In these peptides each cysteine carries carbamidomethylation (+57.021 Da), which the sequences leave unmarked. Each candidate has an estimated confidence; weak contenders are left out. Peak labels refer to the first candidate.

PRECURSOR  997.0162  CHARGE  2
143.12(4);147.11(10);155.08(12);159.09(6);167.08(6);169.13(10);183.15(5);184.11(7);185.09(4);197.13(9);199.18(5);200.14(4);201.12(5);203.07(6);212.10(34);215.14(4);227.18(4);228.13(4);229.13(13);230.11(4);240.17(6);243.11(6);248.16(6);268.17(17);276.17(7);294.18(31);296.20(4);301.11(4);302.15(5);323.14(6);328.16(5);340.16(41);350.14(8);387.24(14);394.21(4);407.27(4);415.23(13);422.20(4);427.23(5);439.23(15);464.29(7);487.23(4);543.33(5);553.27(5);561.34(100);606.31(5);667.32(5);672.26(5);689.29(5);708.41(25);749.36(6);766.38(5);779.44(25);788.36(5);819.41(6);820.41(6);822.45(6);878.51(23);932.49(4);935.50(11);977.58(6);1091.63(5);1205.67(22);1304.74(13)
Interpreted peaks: {"y1": 147.11, "PG internal": 155.08, "PN-CO internal": 184.11, "QV-CO internal": 200.14, "b2": 203.07, "PN internal": 212.10, "QV internal": 228.13, "NQ internal": 243.11, "PGI internal": 268.17, "y2-H2O": 276.17, "y2": 294.18, "FPG internal": 302.15, "VNN internal": 328.16, "PNQ internal": 340.16, "b3": 350.14, "y3": 407.27, "VAFP internal": 415.23, "VNNV internal": 427.23, "PNQV internal": 439.23, "y4": 464.29, "FPNQ internal": 487.23, "PNQVN internal": 553.27, "y5": 561.34, "PNQVNN internal": 667.32, "b6-NH3": 672.26, "b6": 689.29, "y6": 708.41, "y7": 779.44, "b7": 788.36, "y15²⁺": 822.45, "y8": 878.51, "y9": 977.58, "y10": 1091.63, "y11": 1205.67, "y12": 1304.74}
Peptide: SDFPNQVNNVVAFPGIFK
Match confidence: 0.99
Modifications: none; Chemical formula: C93H137N23O26; Calculated monoisotopic mass: 1992.0105 Da; Cleavages seen: 14 of 17; Stretches of unproven order: S1-D2, P4-Q6

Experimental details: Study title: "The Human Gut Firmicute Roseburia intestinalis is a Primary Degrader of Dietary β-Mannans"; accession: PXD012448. The analysed material came from Roseburia intestinalis L1-82. The proteins underwent trypsin digestion. Run on Q Exactive, fragmented with HCD.